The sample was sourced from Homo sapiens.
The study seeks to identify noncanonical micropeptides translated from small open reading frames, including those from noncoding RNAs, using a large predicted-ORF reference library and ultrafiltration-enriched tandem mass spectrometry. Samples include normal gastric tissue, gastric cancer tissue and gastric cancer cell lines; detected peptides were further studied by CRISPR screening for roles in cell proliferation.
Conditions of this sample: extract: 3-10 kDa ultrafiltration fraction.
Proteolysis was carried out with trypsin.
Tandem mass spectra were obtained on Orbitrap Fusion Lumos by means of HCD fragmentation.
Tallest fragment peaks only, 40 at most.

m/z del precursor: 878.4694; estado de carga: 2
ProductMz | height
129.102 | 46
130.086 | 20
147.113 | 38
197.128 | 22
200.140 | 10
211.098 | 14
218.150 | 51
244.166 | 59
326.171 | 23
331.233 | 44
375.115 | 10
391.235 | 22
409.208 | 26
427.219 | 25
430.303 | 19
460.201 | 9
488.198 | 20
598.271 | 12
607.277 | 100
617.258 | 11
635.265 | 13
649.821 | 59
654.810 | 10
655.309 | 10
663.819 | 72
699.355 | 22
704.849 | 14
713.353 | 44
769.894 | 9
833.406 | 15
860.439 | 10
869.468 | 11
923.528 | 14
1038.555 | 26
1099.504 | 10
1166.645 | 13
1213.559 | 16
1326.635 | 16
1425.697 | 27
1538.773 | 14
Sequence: [Delta:H(2)C(2)]-LGETYKDHENIVIAK, probability 80%
Observed mass: 1754.924 Da
Matched peaks: y_1-H2O = 129.102 | y_1-NH3 = 130.086 | y_1 = 147.113 | b_2 = 197.128 | y_2-H2O = 200.140 | y_2 = 218.150 | b_3 = 326.171 | y_3 = 331.233 | b_4-H2O = 409.208 | b_4 = 427.219 | y_4 = 430.303 | b_10-H2O++ = 598.271 | b_10++ = 607.277 | b_11-H2O++ = 654.810 | b_11-NH3++ = 655.309 | b_11++ = 663.819 | b_12++ = 713.353 | b_13++ = 769.894 | b_7 = 833.406 | precursor-H2O++ = 869.468 | y_8 = 923.528 | y_9 = 1038.555 | b_9 = 1099.504 | y_10 = 1166.645 | b_11 = 1326.635 | b_12 = 1425.697 | b_13 = 1538.773